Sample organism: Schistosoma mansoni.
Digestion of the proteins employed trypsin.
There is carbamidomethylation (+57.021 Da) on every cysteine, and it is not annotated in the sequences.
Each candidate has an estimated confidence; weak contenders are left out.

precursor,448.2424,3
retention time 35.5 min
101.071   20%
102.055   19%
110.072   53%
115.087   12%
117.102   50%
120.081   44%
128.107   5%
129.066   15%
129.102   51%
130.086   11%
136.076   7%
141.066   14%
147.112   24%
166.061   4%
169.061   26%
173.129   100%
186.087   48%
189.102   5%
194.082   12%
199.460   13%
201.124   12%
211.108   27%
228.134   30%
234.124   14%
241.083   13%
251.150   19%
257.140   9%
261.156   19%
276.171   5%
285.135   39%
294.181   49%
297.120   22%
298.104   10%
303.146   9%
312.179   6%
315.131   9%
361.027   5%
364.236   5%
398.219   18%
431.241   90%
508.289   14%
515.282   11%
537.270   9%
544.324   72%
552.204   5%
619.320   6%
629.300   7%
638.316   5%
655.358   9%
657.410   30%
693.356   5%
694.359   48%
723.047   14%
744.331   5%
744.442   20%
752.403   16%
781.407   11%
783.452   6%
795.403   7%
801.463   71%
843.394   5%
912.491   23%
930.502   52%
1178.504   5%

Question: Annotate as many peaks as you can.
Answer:
y1 +K 147.112
y2 +F 294.181
y3 +H 431.241
y4 +I 544.324
y5 +I 657.410
y6 +S 744.442
y7 +G 801.463
y8 +E 930.502
b2 +VQ 228.134
y1-H2O 129.102
y1-NH3 130.086
y2-H2O 276.171
y7-H2O 783.452
b2-NH3 211.108
int. SI-CO 173.129
int. QG 186.087
int. SI 201.124
int. IH 251.150
int. HF-CO 257.140
int. HF 285.135
int. GQE-H2O 297.120
int. GQE 315.131
int. IIH 364.236
int. IHF 398.219
imm. Q 101.071
imm. E 102.055
imm. H 110.072
imm. F 120.081

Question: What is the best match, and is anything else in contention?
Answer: VQGQEGSIIHFK
Estimated probability: 99%
Not ruled out: none found

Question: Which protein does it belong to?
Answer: Small ubiquitin-related modifier (Q2VU48), residues 18 to 29.

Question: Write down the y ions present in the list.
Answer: y1, y2, y3, y4, y5, y6, y7 and y8.

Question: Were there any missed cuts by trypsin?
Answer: It has none.

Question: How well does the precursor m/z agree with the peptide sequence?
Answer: Calculated m/z 448.2420 implies an error of +0.9 ppm.